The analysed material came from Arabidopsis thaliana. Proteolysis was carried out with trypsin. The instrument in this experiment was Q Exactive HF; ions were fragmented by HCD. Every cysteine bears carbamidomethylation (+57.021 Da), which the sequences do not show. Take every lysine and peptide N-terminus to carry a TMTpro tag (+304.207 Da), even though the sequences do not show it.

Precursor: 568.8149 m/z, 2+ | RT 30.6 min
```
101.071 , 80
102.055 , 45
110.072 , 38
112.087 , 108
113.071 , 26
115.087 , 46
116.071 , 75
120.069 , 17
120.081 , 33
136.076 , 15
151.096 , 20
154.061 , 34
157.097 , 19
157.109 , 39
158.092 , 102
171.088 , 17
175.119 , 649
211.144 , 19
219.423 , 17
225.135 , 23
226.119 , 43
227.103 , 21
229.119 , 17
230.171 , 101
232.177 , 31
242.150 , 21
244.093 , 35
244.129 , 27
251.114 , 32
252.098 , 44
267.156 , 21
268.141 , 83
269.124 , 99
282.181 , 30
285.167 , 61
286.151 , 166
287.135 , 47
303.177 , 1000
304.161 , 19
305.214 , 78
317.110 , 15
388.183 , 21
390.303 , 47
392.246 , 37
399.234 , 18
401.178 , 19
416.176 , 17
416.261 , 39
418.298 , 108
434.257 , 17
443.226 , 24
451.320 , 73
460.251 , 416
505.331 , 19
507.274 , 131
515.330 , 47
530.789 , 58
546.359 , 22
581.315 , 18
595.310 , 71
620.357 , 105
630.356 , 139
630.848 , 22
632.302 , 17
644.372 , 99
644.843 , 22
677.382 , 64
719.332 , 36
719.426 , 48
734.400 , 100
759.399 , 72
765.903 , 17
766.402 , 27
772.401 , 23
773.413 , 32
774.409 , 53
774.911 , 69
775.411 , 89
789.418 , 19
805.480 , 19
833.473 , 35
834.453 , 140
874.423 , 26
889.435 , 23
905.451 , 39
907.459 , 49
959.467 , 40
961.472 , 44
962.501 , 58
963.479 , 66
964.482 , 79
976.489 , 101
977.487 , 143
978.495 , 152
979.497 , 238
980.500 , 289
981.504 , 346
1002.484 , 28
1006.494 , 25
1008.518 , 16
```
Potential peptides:
  LSGDGVER [secure]
PTMs: only the fixed ones
Molecular formula: C41[13C]7H82N12[15N]2O17
Calculated mass: 1135.6158 Da
Share of listed intensity explained: 28%
Bonds covered: 6 of 7
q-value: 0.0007
Neutral mass: 1135.615 Da
Stretches of unproven order: G3-D4
Assigned peaks:
imm(E)	102.055
imm(R-NH3)	112.087
y1-H2O+	157.109
y1-NH3+	158.092
y1+	175.119
y2-H2O+	286.151
y2-NH3+	287.135
y2+	304.161
whole tag	305.214
internal SGDG	317.110
a1+	390.303
b1+	418.298
y4-NH3+	443.226
y4+	460.251
b2+	505.331
y6+	632.302
b4+	677.382
y7+	719.332
b5+	734.400
a6+	805.480
b6+	833.473